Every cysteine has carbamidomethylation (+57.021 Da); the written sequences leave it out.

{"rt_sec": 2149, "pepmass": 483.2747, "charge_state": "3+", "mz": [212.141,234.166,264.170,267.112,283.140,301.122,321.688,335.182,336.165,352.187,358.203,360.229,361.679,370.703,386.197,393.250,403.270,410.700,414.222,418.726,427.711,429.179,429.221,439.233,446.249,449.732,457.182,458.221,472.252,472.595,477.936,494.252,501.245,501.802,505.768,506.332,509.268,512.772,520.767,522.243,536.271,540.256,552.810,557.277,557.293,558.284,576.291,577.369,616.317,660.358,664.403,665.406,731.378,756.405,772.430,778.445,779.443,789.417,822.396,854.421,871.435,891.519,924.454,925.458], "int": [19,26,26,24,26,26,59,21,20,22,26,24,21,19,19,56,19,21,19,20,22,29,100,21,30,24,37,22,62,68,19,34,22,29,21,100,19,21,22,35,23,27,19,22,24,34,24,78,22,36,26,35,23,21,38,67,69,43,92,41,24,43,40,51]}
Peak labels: 393.250 = y3; 506.332 = y4; 577.369 = y5; 664.403 = y6; 778.445 = y7; 891.519 = y8; 660.358 = y11^2; 429.221 = b3; 557.277 = b4; 871.435 = b7; 540.256 = b4-17; 854.421 = b7-17; 427.711 = b7-17^2; 924.454 = b8-18; 925.458 = b8-17; 264.170 = a2; 360.229 = internal LFV
Candidates, best first:
1. KYHQINSALFVK 0.99
Modified residues: none
Molecular formula: C68H106N18O17
Calculated mass: 1446.7983 Da
Cleavages seen: 8 of 11
Neutral mass: 1446.802 Da
Stretches of unproven order: Y2-H3, F10-K12

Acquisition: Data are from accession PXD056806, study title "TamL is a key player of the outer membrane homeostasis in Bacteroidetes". This sample is of Flavobacterium johnsoniae origin. The proteins underwent trypsin digestion. Spectrometer: timsTOF Pro.